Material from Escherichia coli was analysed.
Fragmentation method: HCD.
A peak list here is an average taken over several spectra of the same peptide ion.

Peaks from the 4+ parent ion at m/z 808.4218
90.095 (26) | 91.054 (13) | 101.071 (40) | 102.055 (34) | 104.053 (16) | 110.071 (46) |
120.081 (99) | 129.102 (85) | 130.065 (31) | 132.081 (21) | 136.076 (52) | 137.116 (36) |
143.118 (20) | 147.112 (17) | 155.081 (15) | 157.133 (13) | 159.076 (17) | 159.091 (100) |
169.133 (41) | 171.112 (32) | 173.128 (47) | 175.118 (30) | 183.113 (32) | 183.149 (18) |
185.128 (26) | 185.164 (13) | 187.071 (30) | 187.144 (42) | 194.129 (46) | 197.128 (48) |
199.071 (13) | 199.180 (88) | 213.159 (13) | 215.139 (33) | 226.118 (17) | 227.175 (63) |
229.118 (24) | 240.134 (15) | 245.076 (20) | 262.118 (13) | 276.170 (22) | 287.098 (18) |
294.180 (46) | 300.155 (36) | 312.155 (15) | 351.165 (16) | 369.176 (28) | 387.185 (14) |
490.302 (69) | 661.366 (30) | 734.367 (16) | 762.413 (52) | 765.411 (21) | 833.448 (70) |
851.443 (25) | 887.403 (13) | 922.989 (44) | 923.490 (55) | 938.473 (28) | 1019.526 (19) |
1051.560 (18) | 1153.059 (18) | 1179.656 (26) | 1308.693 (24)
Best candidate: ILIGEVTVVDESEPFAHEK(hib)LSPTLAMYR [0.60]
Peak assignments:
102.055: immonium E
104.053: immonium M
110.071: immonium H
120.081: immonium F
136.076: immonium Y
175.118: y1
199.180: a2
227.175: b2
262.118: y4-NH3²⁺
300.155: int. IGE
387.185: int. GEVT
851.443: y7
938.473: y8
1019.526: b27³⁺
1051.560: y9